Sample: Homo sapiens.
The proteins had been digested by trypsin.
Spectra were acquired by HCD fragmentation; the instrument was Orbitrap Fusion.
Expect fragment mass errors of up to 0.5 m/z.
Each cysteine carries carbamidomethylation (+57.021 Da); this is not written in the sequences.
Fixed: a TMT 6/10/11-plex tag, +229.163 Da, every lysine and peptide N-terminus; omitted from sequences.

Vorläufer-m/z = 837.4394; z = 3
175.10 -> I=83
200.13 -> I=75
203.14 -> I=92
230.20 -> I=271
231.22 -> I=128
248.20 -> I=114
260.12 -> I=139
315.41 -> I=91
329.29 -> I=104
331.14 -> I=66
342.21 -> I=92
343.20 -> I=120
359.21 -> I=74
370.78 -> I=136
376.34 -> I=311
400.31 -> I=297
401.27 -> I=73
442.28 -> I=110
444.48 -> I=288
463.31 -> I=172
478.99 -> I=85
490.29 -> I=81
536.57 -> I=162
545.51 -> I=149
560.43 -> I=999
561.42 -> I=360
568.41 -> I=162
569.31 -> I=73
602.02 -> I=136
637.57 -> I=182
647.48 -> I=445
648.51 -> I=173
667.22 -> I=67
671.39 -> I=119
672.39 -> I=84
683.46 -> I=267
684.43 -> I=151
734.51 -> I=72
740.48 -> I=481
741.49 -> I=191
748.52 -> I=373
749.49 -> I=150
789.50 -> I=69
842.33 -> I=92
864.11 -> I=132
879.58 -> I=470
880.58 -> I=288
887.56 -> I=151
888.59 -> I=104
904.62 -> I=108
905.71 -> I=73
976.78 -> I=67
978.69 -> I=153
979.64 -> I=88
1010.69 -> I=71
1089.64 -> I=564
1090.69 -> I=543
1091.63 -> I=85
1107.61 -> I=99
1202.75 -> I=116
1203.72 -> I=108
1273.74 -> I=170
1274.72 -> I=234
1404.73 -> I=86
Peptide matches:
1. VAPADGFSDLAMQVMTSPSK - 99%
Mods: only the fixed ones | Chemical formula: C104[13C]8H182N24[15N]2O34S2 | Theoretical neutral mass: 2509.2962 Da | Error: +0.1 ppm | Observed mass: 2509.296 Da
Peak labels: 329.29 -> b1 | 359.21 -> y1-NH3 | 370.78 -> b6^2 | 376.34 -> y1 | 400.31 -> b2 | 401.27 -> b2 13C | 444.48 -> b7^2 | 463.31 -> y2 | 560.43 -> y3 | 561.42 -> y3 13C | 568.41 -> b4 | 569.31 -> b4 13C | 602.02 -> b10^2 | 637.57 -> b11^2 | 647.48 -> y4 | 648.51 -> y4 13C | 683.46 -> b5 | 684.43 -> b5 13C | 740.48 -> b6 | 741.49 -> b6 13C | 748.52 -> y5 | 749.49 -> y5 13C | 879.58 -> y6 | 880.58 -> y6 13C | 887.56 -> b7 | 888.59 -> b7 13C | 978.69 -> y7 | 979.64 -> y7 13C | 1089.64 -> b9 | 1202.75 -> b10 | 1203.72 -> b10 13C | 1273.74 -> b11 | 1404.73 -> b12